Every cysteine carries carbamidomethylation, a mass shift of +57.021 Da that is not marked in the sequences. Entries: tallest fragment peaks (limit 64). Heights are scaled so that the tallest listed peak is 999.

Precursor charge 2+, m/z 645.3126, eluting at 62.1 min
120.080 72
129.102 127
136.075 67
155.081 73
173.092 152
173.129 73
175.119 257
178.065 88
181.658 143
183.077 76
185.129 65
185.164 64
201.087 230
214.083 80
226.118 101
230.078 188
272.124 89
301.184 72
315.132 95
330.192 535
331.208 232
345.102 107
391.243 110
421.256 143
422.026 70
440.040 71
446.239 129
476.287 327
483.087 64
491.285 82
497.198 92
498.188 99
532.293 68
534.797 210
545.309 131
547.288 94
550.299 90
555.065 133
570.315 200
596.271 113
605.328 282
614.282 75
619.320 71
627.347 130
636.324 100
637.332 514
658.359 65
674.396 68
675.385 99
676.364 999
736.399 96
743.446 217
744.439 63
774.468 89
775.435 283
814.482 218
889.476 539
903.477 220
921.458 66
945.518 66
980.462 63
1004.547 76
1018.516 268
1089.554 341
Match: NDDMAVVVN[Deamidated]GVR
Confidence in the match: 99%
Other possibilities: none
Chemical formula: C52H88N16O20S | Share of listed intensity explained: 16% | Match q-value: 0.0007 | Protein match: Doxorubicin resistance ATP-binding protein DrrA (drrA, P9WQL9) | Location: 3-14 | Measured neutral mass: 1288.611 Da | Residues whose order the peaks leave open: N1-D2, G10-V11
Peak labels: [(175.119, "y1"), (331.208, "y3"), (446.239, "y4"), (545.309, "y5"), (743.446, "y7"), (814.482, "y8"), (945.518, "y9"), (230.078, "b2"), (345.102, "b3"), (627.347, "y6-NH3")]

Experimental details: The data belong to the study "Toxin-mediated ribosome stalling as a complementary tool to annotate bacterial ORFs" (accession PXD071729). Sample from Mycobacterium tuberculosis H37Rv. Cleavage enzyme: trypsin. Measurements were performed with Orbitrap Eclipse as the instrument.